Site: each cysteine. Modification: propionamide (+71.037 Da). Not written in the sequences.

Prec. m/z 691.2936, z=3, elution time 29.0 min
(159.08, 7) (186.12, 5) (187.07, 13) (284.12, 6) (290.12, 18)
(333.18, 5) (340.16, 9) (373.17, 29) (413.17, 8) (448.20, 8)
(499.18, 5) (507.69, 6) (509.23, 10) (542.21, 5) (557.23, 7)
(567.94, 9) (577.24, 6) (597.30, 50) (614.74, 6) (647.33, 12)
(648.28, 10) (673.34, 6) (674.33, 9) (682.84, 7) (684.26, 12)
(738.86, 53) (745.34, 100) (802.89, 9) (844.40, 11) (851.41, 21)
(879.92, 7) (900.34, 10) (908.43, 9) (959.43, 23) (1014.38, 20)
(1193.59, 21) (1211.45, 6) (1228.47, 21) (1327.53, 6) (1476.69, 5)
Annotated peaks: int EG-CO 159.08, y2-H2O 186.12, int EG 187.07, y3 333.18, y7^2+ 373.17, int PAED 413.17, y4 448.20, b10-NH3^2+ 499.18, b10^2+ 507.69, int PAEDE 542.21, b11^2+ 557.23, y5 577.24, b12^2+ 614.74, y6 648.28, b7 684.26, y7 745.34, y8 844.40, b9 900.34, y9 959.43, b10 1014.38, b12-NH3 1211.45, b12 1228.47, b13 1327.53
Shortlist:
  GSSDHAESENVDVPAEDEGK: 0.99
Formula: C82H126N24O39
Calculated mass: 2070.8614 Da
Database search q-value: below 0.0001
Source protein: Interleukin enhancer binding factor 3 (ILF3, F1MMA0)
Position in protein: 55-74

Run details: The sample under study is from Bos taurus. Sample conditions: strain: German Holstein; material: kidney cortex and medulla; medium: total mixed ration, 15% crude protein. The proteins underwent trypsin digestion. Measurements were performed with Q Exactive HF as the instrument.